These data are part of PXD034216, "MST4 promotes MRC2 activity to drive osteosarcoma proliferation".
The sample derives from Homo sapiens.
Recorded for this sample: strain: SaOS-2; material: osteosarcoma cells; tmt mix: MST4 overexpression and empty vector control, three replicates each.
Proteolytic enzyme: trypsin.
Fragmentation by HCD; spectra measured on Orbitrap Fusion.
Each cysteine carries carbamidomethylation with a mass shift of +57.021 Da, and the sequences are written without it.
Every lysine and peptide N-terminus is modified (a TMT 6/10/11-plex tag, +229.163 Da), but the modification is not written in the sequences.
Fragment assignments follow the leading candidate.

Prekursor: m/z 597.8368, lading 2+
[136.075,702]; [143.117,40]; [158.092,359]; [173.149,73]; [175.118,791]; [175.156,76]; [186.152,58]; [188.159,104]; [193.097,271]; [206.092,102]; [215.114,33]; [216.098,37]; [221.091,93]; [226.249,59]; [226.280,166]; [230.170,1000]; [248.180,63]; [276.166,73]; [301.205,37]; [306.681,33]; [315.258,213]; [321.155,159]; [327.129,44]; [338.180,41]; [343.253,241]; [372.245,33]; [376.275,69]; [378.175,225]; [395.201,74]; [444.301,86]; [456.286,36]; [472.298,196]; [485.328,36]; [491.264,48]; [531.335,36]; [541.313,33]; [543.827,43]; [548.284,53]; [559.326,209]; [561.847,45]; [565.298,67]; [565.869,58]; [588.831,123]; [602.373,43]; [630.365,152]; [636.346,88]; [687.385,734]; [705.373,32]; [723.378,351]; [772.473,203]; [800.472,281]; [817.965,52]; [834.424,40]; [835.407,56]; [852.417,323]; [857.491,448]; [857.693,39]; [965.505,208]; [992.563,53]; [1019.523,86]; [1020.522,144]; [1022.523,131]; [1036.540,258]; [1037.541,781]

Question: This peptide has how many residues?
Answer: The peptide is 9 residues long.

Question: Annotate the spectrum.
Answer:
y1+	175.12
y2+	338.18
y3+	395.20
y6+	636.35
y7+	723.38
y8+	852.42
b1+	343.25
b2+	472.30
b3+	559.33
b4+	630.37
b5+	687.39
b6+	800.47
b7+	857.49
y1-NH3+	158.09
y2-NH3+	321.16
y3-NH3+	378.18
y4-NH3+	491.26
y5-NH3+	548.28
y7-H2O+	705.37
b3-H2O+	541.31
a1+	315.26
a2+	444.30
a3+	531.34
a4+	602.37
a6+	772.47
p-H2O++	588.83
internal GY-CO	193.10
internal SAG	216.10
internal GY	221.09
imm Y	136.08
intact tag	230.17

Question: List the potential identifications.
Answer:
#1 LESAGLGYR | 99%

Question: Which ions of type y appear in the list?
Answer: y1, y2, y3, y6, y7 and y8.